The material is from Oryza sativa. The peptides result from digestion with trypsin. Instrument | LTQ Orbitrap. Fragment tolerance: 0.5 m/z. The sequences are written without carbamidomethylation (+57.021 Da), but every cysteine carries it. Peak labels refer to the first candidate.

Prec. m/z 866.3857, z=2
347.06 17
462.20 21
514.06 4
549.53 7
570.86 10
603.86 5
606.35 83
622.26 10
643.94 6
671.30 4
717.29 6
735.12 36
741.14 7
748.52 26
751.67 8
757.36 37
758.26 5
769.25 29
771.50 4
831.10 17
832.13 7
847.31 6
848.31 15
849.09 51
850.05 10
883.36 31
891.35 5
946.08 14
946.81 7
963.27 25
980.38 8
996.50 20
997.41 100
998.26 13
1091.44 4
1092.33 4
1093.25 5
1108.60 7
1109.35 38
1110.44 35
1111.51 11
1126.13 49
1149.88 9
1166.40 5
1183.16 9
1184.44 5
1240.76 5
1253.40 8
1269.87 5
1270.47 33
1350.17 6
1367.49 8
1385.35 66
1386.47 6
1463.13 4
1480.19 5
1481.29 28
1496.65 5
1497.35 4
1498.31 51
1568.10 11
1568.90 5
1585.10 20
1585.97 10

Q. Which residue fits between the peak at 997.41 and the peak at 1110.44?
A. Taking the difference yields 113.03, in agreement with leucine or isoleucine (L/I), residue mass 113.08.

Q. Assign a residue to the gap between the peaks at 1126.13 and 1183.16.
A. Peak-to-peak difference 57.03; matches glycine (G), residue mass 57.02.

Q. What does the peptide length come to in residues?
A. Peptide length = 15 residues.

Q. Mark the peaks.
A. 606.35 (y6), 769.25 (y7 +Y), 883.36 (y8 +N), 997.41 (y9 +N), 1110.44 (y10 +I), 1270.47 (y11 +C), 757.36 (y13++ +QD), 622.26 (b5), 735.12 (b6 +I), 849.09 (b7 +N), 963.27 (b8 +N), 1126.13 (b9 +Y), 1183.16 (b10 +G), 1498.31 (b13 +SDI), 980.38 (y9-NH3), 1496.65 (y13-NH3), 748.52 (y13-H2O++), 717.29 (b6-H2O), 946.08 (b8-NH3), 1109.35 (b9-NH3), 1166.40 (b10-NH3), 1481.29 (b13-NH3), 347.06 (b3 or y3), 462.20 (y4 or b4), 831.10 (b7-H2O or y14++), 1385.35 (y12 or b12), 850.05 (b7 M+1), 998.26 (y9 M+1), 1111.51 (y10 M+1)

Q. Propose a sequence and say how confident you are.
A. AFQDCINNYGSDISK, 0.99